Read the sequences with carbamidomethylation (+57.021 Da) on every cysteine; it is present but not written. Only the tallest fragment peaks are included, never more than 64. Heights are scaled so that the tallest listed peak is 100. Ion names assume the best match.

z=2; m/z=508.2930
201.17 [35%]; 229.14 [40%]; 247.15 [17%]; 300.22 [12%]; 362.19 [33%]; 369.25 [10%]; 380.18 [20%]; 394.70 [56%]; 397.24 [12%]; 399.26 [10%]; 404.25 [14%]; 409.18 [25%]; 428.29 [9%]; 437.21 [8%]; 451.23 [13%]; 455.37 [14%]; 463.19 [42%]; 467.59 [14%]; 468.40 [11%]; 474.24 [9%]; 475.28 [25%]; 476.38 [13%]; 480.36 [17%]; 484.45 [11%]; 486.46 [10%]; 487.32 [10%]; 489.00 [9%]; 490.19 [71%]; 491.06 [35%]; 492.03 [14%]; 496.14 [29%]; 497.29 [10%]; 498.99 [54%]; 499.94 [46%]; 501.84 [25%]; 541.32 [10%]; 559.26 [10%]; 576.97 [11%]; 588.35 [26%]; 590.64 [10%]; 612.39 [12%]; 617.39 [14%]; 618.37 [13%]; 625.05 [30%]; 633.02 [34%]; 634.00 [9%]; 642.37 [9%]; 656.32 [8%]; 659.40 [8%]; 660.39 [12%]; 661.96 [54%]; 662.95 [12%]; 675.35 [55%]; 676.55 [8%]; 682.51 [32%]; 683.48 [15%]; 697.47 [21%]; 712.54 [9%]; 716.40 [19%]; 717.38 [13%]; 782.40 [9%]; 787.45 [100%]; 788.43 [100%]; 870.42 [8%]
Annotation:
| m/z | ion |
|---|---|
| 201.17 | a2 |
| 229.14 | b2 |
| 300.22 | b3 |
| 394.70 | y8(2+) |
| 404.25 | y4 |
| 428.29 | b4 |
| 475.28 | y5 |
| 498.99 | precursor-H2O(2+) |
| 541.32 | b5 |
| 588.35 | y6 |
| 612.39 | b6 |
| 716.40 | y7 |
| 782.40 | b8 |
| 787.45 | y8 |
Interpretation: VEAQLAAVSK 0.99
PTMs: none
Chemical formula: C44H78N12O15
Theoretical neutral mass: 1014.5710 Da
Matched intensity: 29%
Bond coverage: 6 of 9
Source protein: Uncharacterized protein (CHLRE_06g278255v5, A0A2K3DPC8)
Position in protein: 530-539
Stretches of unproven order: V1-E2, A7-V8, S9-K10

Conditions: Organism of origin: Chlamydomonas reinhardtii. Conditions of this sample: run type: fraction series; material: whole cells; fraction: 50. Enzymatic digestion was performed using trypsin. Dissociation method: CID. The fragment scans are low resolution (about ±0.5 m/z).